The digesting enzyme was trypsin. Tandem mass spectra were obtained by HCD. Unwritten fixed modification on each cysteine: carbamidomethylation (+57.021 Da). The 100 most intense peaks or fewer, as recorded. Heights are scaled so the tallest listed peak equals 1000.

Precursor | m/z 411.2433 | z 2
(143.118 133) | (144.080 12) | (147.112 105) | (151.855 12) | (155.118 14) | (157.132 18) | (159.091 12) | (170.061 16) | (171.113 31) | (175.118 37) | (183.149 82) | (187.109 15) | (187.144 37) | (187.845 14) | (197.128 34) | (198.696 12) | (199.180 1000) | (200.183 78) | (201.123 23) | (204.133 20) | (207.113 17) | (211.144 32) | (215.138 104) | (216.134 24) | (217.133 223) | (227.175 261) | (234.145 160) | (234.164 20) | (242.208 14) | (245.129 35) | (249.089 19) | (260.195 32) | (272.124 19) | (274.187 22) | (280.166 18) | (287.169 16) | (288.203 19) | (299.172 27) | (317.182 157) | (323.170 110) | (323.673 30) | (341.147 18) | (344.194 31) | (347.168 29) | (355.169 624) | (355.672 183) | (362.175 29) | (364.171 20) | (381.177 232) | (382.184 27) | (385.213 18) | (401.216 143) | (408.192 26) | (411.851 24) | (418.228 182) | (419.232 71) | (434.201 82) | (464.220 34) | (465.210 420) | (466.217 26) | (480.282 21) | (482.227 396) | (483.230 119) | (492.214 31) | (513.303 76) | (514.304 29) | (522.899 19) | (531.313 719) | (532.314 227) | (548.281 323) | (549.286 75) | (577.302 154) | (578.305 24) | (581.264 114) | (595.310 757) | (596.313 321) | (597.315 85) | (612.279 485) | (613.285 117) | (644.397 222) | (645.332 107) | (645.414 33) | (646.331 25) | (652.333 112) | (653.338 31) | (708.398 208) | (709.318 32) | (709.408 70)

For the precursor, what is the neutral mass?
820.472 Da, i.e. (m/z − 1.00728) × 2.

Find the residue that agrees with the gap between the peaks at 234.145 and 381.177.
Peak-to-peak difference 147.032; matches methionine (M) with oxidation, residue mass 147.035.

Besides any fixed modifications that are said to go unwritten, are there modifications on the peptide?
Yep: oxidation on M5.

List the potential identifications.
LLLTM(+15.99)SK (very strong, 99%)

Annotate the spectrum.
ion	m/z
y1	147.112
y2	234.145
y3	381.177
y4	482.227
y5	595.310
y6	708.398
b2	227.175
y2-H2O	216.134
y3-CH4SO	317.182
y4-CH4SO	418.228
y4-H2O	464.220
y5-CH4SO	531.313
y5-H2O	577.302
y6-CH4SO	644.397
a2	199.180
int. LT-CO	187.144
int. LT-H2O	197.128
int. LT	215.138
int. TM(+15.99)	249.089
int. LTM(+15.99)	362.175
a2 13C	200.183
y3 13C	382.184
y4-CH4SO 13C	419.232
y4 13C	483.230
y5-CH4SO 13C	532.314
y5-H2O 13C	578.305
y5 13C	596.313
y5 13C2	597.315
y6 13C	709.408

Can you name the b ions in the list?
b2.

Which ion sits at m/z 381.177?
m/z 381.177 is y3: the last 3 residues (MSK), charge 1+.

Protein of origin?
Phospholipase D family protein (Bd1516, Q6MMV7, Bdellovibrio bacteriovorus), residues 455 to 461.

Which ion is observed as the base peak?
The identity of the m/z 199.180 peak is a2: the first 2 residues (LL), charge 1+, minus CO.